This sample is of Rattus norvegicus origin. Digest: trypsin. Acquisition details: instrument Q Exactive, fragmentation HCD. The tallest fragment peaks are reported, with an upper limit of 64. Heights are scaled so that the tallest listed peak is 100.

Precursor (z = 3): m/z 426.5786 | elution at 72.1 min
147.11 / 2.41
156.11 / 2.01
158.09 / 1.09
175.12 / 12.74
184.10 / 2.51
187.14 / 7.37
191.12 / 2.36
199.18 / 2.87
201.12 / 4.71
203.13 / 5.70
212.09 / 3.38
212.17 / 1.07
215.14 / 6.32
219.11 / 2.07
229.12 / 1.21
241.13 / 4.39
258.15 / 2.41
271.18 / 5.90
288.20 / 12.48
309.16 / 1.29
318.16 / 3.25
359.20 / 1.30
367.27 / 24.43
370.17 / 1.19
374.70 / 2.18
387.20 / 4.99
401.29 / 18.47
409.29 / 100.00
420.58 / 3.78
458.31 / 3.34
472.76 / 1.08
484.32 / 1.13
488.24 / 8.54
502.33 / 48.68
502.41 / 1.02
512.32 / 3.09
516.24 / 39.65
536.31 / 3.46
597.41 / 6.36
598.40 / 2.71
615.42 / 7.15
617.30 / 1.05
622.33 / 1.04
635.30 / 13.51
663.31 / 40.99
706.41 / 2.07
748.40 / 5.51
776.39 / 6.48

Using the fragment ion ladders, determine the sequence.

The uncharged mass of the precursor at m/z 426.5786 (3+) is 1276.714 Da.

y ladder (C-terminus first), start = water + proton (19.018):
y1 175.12: +156.10 = R
y2 288.20: +113.08 = L/I
y3 401.29: +113.09 = L/I
y4 502.33: +101.04 = T
y5 615.42: +113.09 = L/I
Gap from the last y ion to MH+: 662.30 = residues left unassigned

b ions: N-terminus first, starting mass one proton (1.007):
b2 258.15: +257.14 = possibly E + K, or R + T (order not shown)
b3 387.20: +129.05 = E
b4 516.24: +129.04 = E
b5 663.31: +147.07 = F
b6 776.39: +113.08 = L/I

Result: [257.14]EEFLTLLR, incomplete where a mass is shown. Mass does not tell L from I, so L stands for either.

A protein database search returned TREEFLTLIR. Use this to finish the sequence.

- TR: calculated 257.149, observed 257.14
The peptide's calculated mass is 1276.714 Da.

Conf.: 99%
Peak labels: 175.12 (y1), 288.20 (y2), 401.29 (y3), 502.33 (y4), 615.42 (y5), 258.15 (b2), 387.20 (b3), 516.24 (b4), 663.31 (b5), 776.39 (b6), 158.09 (y1-NH3), 271.18 (y2-NH3), 484.32 (y4-H2O), 597.41 (y5-H2O), 241.13 (b2-NH3), 370.17 (b3-NH3), 359.20 (a3), 488.24 (a4), 748.40 (a6), 187.14 (LT-CO internal), 215.14 (LT internal)